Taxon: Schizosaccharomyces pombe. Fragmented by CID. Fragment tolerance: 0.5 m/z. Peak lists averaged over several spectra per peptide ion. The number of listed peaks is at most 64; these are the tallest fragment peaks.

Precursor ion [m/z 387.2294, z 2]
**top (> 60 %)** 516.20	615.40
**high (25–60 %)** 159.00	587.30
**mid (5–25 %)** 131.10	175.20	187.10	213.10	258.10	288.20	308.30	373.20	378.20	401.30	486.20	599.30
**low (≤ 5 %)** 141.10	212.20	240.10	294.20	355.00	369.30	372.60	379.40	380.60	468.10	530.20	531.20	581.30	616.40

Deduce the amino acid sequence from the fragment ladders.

Neutral precursor mass: 772.444 Da, from m/z 387.2294 at charge 2+.

y ladder as read from the C-terminus, with water plus a proton (19.018) as the base:
y1 175.20: +156.18 = R
y2 288.20: +113.00 = L/I
y3 401.30: +113.10 = L/I
y4 516.20: +114.90 = D
y5 615.40: +99.20 = V
Intact peptide (MH+) less the final y ion: 158.05 = a gap, perhaps A + S, or G + T

The b ladder begins at 1.007 (a proton) and is read from the N-terminus:
b2 159.00: +157.99 = a gap, perhaps A + S, or G + T
b3 258.10: +99.10 = V
b4 373.20: +115.10 = D
b5 486.20: +113.00 = L/I
b6 599.30: +113.10 = L/I
Spacing between the final b ion and MH+ minus water: 156.14 = R

From these steps alone: (157.99 Da)VDLLR. L = Leu or Ile.

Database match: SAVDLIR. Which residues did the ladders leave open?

The gap of 157.99 is SA, calculated 158.069.
Total: 772.444 Da calculated, 772.444 Da from the precursor.

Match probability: 99%
What each peak is: 131.10: a2 | 159.00: b2 | 175.20: y1 | 240.10: b3-H2O | 258.10: b3 | 288.20: y2 | 308.30: y5^2 | 373.20: b4 | 378.20: p-H2O^2 | 401.30: y3 | 468.10: b5-H2O | 486.20: b5 | 516.20: y4 | 581.30: b6-H2O | 599.30: b6 | 615.40: y5 | 616.40: y5 13C